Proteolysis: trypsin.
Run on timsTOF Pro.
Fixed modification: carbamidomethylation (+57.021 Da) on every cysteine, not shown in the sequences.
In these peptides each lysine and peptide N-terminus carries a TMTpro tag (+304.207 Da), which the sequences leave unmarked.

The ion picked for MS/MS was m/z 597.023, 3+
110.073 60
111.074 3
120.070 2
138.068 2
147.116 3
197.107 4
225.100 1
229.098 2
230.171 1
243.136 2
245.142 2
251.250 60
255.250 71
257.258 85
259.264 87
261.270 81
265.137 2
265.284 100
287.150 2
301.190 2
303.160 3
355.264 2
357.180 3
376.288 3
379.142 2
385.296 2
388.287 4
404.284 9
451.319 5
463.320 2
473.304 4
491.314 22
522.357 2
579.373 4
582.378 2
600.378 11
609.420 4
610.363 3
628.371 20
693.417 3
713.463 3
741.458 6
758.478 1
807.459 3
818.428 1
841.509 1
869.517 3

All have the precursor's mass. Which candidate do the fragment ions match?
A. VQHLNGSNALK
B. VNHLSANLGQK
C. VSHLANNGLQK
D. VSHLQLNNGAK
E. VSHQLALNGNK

Answer: D, VSHLQLNNGAK. Matched b and y ions by option: 2 for A, 3 for B, 6 for C, 10 for D and 5 for E.

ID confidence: high
Fragment ions:
110.073: imm H
491.314: b2
628.371: b3
600.378: a3
404.284: b1
741.458: b4
451.319: y1
473.304: b2-H2O
579.373: y3
713.463: a4
869.517: b5
693.417: y4
610.363: b3-H2O
807.459: y5
376.288: a1
522.357: y2
463.320: a2